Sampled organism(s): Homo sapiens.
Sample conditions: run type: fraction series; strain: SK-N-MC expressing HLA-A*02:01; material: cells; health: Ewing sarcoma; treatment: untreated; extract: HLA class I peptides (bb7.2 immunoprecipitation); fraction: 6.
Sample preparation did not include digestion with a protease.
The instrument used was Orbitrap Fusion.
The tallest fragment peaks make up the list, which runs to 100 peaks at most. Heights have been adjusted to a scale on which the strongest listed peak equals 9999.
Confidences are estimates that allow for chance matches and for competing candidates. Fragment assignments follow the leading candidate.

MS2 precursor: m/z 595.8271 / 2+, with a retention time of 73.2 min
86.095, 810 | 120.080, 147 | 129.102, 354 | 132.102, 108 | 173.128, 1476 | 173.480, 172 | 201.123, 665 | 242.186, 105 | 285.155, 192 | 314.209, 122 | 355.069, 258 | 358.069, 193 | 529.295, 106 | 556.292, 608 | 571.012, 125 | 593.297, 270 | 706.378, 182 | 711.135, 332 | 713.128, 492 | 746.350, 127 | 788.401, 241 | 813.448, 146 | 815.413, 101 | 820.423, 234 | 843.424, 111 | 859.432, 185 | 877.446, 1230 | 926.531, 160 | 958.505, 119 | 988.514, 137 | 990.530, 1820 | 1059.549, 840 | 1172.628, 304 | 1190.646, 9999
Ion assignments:
132.102 → y1
593.297 → y5
706.378 → y6
820.423 → y7
877.446 → y8
990.530 → y9
201.123 → b2
314.209 → b3
988.514 → b9
1059.549 → b10
529.295 → y5-CH4SO
813.448 → y8-CH4SO
859.432 → y8-H2O
926.531 → y9-CH4SO
173.128 → a2
1190.646 → precursor
285.155 → internal LGN
86.095 → imm L/I
Candidate sequences: {"SILGNLKDM[Oxidation]AL": "99%"}
Modifications: oxidation on M9
Theoretical neutral mass: 1189.6377 Da
Precursor error: +1.7 ppm
Bond coverage: 7 of 10
Source protein: Synaptosomal-associated protein 23 (SNAP23, O00161)
Organism: Homo sapiens
Observed mass: 1189.640 Da